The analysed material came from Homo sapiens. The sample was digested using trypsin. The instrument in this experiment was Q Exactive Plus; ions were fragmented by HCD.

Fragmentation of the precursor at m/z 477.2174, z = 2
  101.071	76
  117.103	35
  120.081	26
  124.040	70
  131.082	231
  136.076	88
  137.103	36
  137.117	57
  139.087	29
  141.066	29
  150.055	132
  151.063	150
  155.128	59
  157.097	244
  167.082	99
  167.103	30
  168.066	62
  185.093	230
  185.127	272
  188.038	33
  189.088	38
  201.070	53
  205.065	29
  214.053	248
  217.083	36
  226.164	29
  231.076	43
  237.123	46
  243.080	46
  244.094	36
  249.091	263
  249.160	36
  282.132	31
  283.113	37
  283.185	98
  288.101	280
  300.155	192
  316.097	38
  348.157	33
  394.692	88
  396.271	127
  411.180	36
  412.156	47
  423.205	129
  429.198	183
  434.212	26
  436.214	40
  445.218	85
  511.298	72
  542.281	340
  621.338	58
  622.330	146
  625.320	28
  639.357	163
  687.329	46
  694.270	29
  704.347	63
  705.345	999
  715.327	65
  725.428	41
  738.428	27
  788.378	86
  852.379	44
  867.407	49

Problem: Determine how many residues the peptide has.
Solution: It contains 7 residues.

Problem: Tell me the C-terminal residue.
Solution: Arginine, symbol R.

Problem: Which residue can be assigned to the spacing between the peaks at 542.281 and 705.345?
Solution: Observed difference: 163.064. Matching residue: tyrosine (Y). Residue mass: 163.063.

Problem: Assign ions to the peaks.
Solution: y(1) +R[Label:13C(6)15N(4)] = 185.13, y(2) +D = 300.16, y(3) +E = 429.20, y(4) +L = 542.28, y(5) +Y = 705.35, y(6) +M[Oxidation] = 852.38, b(2) +TM[Oxidation] = 249.09, b(3) +Y = 412.16, y(5)-H2O = 687.33, y(6)-CH4SO = 788.38, b(2)-CH4SO = 185.09, b(3)-CH4SO = 348.16, parent-CH4SO²⁺ = 445.22, Imm-Y = 136.08

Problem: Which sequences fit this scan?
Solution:
1. TM[Oxidation]YLEDR[Label:13C(6)15N(4)], 99%